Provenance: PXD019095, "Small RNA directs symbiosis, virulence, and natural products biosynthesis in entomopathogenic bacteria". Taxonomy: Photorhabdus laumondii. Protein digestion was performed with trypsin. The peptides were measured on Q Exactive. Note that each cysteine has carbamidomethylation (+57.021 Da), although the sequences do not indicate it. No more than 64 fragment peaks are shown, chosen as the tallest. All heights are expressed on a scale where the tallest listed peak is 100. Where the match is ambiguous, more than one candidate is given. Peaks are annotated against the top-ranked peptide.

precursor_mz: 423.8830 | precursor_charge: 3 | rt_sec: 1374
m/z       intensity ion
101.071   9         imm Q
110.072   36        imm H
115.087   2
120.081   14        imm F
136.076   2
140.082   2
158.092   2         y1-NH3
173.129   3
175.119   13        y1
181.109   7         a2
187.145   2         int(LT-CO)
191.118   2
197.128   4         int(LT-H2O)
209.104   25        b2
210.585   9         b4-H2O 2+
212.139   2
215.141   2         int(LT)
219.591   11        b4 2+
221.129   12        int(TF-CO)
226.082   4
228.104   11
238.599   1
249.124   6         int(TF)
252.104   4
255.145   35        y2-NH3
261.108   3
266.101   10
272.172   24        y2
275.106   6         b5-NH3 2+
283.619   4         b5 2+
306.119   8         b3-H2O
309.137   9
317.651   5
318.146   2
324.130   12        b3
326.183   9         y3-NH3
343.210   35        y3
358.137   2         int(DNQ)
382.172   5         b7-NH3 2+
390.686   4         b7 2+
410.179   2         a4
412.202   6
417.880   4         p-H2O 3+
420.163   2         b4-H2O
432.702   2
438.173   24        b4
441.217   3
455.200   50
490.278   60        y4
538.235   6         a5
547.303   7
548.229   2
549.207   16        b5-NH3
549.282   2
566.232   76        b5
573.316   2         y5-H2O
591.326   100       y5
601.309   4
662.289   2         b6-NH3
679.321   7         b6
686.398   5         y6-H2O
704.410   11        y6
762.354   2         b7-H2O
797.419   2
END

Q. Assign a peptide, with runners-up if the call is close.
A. HADNQLTFAPR
Assignment confidence: 99%

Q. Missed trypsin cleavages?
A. None were missed.